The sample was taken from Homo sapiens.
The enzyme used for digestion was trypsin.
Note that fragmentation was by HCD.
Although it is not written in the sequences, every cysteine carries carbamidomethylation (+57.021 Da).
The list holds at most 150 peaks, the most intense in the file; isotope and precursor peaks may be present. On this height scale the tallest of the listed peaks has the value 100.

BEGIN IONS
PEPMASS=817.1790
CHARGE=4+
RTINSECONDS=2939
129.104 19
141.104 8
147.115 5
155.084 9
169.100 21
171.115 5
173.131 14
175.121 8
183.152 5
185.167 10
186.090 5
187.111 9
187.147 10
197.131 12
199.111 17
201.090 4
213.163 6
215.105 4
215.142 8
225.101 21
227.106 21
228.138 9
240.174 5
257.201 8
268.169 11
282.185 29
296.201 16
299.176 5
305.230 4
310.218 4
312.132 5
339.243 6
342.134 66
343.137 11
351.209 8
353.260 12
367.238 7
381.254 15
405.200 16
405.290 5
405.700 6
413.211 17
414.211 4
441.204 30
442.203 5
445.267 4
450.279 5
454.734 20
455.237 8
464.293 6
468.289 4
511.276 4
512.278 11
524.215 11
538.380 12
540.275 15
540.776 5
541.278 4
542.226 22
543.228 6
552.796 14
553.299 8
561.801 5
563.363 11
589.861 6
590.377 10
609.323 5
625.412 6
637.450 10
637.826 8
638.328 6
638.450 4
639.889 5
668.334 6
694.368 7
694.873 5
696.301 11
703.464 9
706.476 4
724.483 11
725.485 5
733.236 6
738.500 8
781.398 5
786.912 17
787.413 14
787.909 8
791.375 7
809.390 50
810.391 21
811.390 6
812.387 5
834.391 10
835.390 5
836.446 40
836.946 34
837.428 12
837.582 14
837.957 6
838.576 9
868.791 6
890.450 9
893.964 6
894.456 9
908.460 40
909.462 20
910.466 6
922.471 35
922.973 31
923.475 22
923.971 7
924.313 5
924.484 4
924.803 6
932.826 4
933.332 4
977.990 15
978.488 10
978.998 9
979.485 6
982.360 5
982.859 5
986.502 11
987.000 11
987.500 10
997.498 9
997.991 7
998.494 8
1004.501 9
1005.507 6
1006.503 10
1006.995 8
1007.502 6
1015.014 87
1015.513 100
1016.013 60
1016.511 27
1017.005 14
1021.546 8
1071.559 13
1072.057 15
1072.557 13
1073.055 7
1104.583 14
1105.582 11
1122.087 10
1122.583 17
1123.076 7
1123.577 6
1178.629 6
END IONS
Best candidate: SHSTEPGLVLTLGQGDVGQLGLGENVM[Oxidation]ERKK (0.90)
Mods: oxidation on M27 | Chemical formula: C138H233N41O48S | Monoisotopic mass: 3264.6772 Da | Intensity explained: 23% | Neutral mass: 3264.687 Da | Order not fixed by the main ion series: S1-H2, T4-E5, P6-G7, L12-K30
Matched peaks: 129.104 is y1-H2O, 147.115 is y1, 225.101 is b2, 228.138 is GLG internal, 257.201 is y2-H2O, 268.169 is PGL internal, 299.176 is LGQ internal, 312.132 is b3, 367.238 is PGLV internal, 405.200 is b8²⁺, 405.700 is b8²⁺ iso1, 454.734 is b9²⁺, 455.237 is b9²⁺ iso1, 511.276 is b10²⁺, 524.215 is b5-H2O, 542.226 is b5, 543.228 is b5 iso1, 552.796 is b11-H2O²⁺, 553.299 is b11-H2O²⁺ iso1, 561.801 is b11²⁺, 696.301 is b7, 781.398 is a8, 791.375 is b8-H2O, 809.390 is b8, 810.391 is b8 iso1, 811.390 is b8 iso2, 812.387 is b8 iso3, 890.450 is b9-H2O, 908.460 is b9, 909.462 is b9 iso1, 910.466 is b9 iso2, 1021.546 is b10, 1104.583 is b11-H2O, 1105.582 is b11-H2O iso1